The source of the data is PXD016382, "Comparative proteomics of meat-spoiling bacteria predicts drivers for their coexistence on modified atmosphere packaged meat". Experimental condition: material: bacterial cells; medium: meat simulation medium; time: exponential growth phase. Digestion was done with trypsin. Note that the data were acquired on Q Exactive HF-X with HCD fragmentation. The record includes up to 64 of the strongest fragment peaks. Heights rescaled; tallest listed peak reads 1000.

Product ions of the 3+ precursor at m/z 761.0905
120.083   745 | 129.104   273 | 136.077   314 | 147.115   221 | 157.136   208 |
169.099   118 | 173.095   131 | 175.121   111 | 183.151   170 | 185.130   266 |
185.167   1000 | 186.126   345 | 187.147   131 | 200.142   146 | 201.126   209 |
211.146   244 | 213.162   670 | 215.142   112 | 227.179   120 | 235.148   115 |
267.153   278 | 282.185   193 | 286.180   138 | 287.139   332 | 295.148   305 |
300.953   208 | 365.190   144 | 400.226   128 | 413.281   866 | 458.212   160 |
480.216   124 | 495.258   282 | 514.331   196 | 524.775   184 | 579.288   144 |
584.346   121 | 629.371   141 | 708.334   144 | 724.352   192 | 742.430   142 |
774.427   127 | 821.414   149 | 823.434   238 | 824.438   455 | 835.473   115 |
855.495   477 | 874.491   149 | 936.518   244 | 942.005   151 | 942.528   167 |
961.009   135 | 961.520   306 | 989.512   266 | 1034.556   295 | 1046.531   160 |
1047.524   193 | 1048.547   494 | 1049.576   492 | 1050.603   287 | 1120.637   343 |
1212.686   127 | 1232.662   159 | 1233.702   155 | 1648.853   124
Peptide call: LATILTDAHLALPLEEIEYR (confidence 0.90)
Mods: none
Molecular formula: C104H169N25O32
Calculated mass: 2280.2365 Da
Error: +5.7 ppm
Intensity explained: 17%
Backbone bonds with an ion: 8 of 19
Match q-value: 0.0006
Source protein: DNA polymerase I (polA, A0ABM9V1V6)
Location: 249-268
Species: Leuconostoc gasicomitatum
Residues the ladder does not order: L1-A2, L5-H9, P13-Y19
Ion assignments: 136.077 immonium Y, 157.136 a2, 175.121 y1, 185.130 b2, 286.180 b3, 524.775 y8²⁺, 936.518 b9, 942.005 y16²⁺, 1048.547 y8, 1120.637 b11, 1232.662 y10, 1233.702 b12